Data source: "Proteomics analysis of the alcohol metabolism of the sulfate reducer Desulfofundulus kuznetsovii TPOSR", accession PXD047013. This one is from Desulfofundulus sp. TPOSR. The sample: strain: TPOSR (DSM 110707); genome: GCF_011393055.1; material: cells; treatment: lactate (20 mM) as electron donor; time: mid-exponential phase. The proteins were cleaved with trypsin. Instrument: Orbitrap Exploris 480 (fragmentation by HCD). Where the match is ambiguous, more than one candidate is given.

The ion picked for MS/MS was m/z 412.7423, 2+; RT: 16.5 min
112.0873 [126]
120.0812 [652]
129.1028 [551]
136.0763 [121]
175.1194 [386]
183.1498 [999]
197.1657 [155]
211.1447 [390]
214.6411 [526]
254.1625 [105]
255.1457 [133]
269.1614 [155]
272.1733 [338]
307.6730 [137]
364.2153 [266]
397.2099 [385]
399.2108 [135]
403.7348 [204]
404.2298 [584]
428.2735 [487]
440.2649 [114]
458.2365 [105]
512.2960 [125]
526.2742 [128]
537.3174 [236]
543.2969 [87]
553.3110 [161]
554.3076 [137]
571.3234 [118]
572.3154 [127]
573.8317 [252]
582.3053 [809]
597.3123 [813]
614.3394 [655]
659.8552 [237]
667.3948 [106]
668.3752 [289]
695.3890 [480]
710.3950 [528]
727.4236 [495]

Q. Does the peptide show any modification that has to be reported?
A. Modifications to report: none.

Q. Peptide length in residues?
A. 7 amino acid residues.

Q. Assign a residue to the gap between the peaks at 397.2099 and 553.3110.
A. Spacing 156.1011 -> arginine (R), residue mass 156.1011.

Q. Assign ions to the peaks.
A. 175.1194 [y1 +R], 272.1733 [y2 +P], 428.2735 [y3 +R], 543.2969 [y4 +D], 614.3394 [y5 +A], 307.6730 [y5^2], 727.4236 [y6 +L], 364.2153 [y6^2], 211.1447 [b2 +PL], 397.2099 [b4 +AD], 553.3110 [b5 +R], 254.1625 [y2-H2O], 255.1457 [y2-NH3], 526.2742 [y4-NH3], 597.3123 [y5-NH3], 710.3950 [y6-NH3], 183.1498 [a2], 403.7348 [p-H2O^2], 404.2298 [p-NH3^2], 112.0873 [immonium R-NH3]

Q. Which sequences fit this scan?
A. PLADRPR
Certainty: 0.99

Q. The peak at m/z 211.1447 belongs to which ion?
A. m/z 211.1447 is identified as b2, representing the first 2 residues (PL), charge 1+.

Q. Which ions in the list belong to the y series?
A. y1, y2, y3, y4, y5 and y6.

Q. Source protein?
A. DUF4351 domain-containing protein (SAMN02745219_02160, A0A1M6I080, Desulfofundulus thermosubterraneus), residues 156 to 162.

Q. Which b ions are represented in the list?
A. b2, b4 and b5.